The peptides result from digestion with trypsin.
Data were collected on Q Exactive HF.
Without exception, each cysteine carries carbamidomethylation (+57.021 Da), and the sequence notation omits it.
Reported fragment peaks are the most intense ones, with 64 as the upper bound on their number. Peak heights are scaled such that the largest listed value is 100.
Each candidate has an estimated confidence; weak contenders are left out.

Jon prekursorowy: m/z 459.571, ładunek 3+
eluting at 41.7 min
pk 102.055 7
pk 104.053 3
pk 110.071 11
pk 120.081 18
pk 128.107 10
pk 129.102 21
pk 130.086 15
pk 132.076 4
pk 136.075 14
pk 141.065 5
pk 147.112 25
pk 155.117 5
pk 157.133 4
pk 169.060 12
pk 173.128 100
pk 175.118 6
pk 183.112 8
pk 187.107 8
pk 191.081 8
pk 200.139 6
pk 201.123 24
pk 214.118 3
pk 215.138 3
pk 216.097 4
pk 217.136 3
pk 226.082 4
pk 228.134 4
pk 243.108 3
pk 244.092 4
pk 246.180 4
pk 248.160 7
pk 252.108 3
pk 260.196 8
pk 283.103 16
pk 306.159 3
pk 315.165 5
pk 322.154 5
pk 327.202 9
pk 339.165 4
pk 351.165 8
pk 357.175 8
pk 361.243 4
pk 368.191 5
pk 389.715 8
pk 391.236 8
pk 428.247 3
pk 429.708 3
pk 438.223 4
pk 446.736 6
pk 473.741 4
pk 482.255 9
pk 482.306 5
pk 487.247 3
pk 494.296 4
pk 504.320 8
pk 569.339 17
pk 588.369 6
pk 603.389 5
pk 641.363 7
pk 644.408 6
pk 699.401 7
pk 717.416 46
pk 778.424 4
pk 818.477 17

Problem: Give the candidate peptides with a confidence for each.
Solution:
  EGNIANHFFTVK	confident, 99%

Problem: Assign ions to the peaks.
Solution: 102.055 is a1; 110.071 is immonium H; 120.081 is immonium F; 129.102 is y1-H2O; 130.086 is y1-NH3; 147.112 is y1; 169.060 is b2-H2O; 246.180 is y2; 283.103 is b3-H2O; 389.715 is y6^2; 438.223 is y7-NH3^2; 446.736 is y7^2; 473.741 is y8-NH3^2; 482.255 is y8^2; 494.296 is y4; 641.363 is y5; 778.424 is y6